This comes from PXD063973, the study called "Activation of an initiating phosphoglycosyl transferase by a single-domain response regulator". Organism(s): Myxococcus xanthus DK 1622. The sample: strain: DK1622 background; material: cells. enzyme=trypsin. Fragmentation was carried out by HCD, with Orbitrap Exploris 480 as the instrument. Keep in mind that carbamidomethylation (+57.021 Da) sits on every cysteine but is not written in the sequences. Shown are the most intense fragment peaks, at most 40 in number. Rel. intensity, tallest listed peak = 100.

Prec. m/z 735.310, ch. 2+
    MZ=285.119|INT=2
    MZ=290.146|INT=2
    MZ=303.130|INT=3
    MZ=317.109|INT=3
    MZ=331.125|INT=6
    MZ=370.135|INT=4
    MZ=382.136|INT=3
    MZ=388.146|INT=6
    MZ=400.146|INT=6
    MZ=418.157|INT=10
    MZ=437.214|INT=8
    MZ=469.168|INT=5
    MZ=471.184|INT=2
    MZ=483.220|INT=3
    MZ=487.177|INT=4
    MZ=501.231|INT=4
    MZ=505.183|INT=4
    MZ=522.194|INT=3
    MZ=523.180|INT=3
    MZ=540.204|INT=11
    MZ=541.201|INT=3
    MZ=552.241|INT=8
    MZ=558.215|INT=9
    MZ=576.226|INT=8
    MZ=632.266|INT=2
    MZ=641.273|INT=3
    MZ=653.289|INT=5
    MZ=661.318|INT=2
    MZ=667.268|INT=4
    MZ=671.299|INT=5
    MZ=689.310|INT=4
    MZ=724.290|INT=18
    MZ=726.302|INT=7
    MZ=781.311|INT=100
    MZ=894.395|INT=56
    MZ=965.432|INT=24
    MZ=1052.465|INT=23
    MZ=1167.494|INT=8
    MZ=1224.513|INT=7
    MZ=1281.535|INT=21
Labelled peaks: b4-H2O (285.119) | y2 (290.146) | b4 (303.130) | internal-GGDS (317.109) | internal-TGGD (331.125) | b5-H2O (400.146) | b5 (418.157) | y3 (437.214) | y9^2+ (483.220) | b6-H2O (487.177) | y4 (552.241) | b7-H2O (558.215) | b7 (576.226) | y13-H2O^2+ (632.266) | y13^2+ (641.273) | a8 (661.318) | y5 (667.268) | b8-H2O (671.299) | b8 (689.310) | y6 (724.290) | precursor-H2O^2+ (726.302) | y7 (781.311) | y8 (894.395) | y9 (965.432) | y10 (1052.465) | y11 (1167.494) | y12 (1224.513) | y13 (1281.535)
Best candidate: STGGDSALGGDDFDR
Conf.: 0.99
Modifications: none
Elemental formula: C58H88N18O27
Matched intensity: 87%
Backbone bonds with an ion: 12 of 14
Protein's organism: Myxococcus xanthus
Residues the ladder does not order: S1-T2, D14-R15